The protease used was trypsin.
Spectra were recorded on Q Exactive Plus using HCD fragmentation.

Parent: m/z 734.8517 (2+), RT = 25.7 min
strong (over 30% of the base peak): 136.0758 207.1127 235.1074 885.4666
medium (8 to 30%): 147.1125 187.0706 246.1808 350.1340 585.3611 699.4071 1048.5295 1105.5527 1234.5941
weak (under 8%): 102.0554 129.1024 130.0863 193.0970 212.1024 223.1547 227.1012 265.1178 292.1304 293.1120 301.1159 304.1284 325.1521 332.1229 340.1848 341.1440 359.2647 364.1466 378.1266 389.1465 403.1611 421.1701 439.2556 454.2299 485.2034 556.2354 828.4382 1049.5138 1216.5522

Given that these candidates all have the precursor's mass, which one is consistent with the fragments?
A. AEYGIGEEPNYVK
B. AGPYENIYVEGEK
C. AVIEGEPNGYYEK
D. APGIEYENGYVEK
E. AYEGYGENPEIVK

Chosen: E (AYEGYGENPEIVK).

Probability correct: 99%
Peak identities:
imm. E: 102.0554
y1-H2O: 129.1024
y1-NH3: 130.0863
imm. Y: 136.0758
y1: 147.1125
internal EG: 187.0706
a2: 207.1127
internal NP: 212.1024
internal PE: 227.1012
b2: 235.1074
y2: 246.1808
internal YE-CO: 265.1178
internal YE: 293.1120
internal GEN: 301.1159
internal YEG-H2O: 332.1229
internal PEI: 340.1848
internal ENP: 341.1440
internal YEG: 350.1340
y3: 359.2647
b3: 364.1466
b4-H2O: 403.1611
b4: 421.1701
internal PEIV: 439.2556
internal NPEI: 454.2299
y5: 585.3611
y6: 699.4071
y7: 828.4382
y8: 885.4666
y9: 1048.5295
y10: 1105.5527
y11: 1234.5941